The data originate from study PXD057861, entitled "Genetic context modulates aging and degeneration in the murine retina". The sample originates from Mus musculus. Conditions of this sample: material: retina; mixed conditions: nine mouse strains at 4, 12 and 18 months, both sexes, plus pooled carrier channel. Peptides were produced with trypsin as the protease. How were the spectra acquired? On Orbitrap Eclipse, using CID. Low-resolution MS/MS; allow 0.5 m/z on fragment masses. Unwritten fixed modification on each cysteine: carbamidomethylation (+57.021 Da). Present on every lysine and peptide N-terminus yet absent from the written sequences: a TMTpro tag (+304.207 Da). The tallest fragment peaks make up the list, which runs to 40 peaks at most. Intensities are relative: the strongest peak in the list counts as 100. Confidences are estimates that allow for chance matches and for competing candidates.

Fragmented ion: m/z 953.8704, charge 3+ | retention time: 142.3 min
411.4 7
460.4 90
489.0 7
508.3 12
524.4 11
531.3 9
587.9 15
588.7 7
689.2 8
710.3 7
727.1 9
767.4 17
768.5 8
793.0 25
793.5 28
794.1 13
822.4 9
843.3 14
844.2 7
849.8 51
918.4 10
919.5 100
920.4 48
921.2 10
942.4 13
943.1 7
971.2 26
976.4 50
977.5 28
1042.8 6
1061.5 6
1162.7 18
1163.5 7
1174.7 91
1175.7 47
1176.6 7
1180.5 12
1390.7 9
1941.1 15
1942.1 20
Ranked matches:
  SLLEANEIPSLILWGPPGCGK	fairly high, 90%
Elemental formula: C118[13C]14H213N27[15N]4O36S
Calculated mass: 2858.5861 Da
Precursor error: +1.1 ppm
Share of listed intensity explained: 79%
From protein: ATPase WRNIP1 (Wrnip1, Q91XU0)
Position in protein: 249-269
Observed mass: 2858.589 Da
Residues the ladder does not order: S1-E7, P9-I12, P17-C19, G20-K21
Annotation:
508.3  y2
822.4  y5
919.5  y6
460.4  y6^2+
976.4  y7
489.0  y7^2+
1162.7  y8
843.3  y13^2+
1061.5  b7
531.3  b7^2+
1174.7  b8
587.9  b8^2+
793.0  b12^2+
849.8  b13^2+
942.4  b14^2+
1941.1  b15
971.2  b15^2+
920.4  y6 isotope
977.5  y7 isotope
1163.5  y8 isotope
1175.7  b8 isotope
1942.1  b15 isotope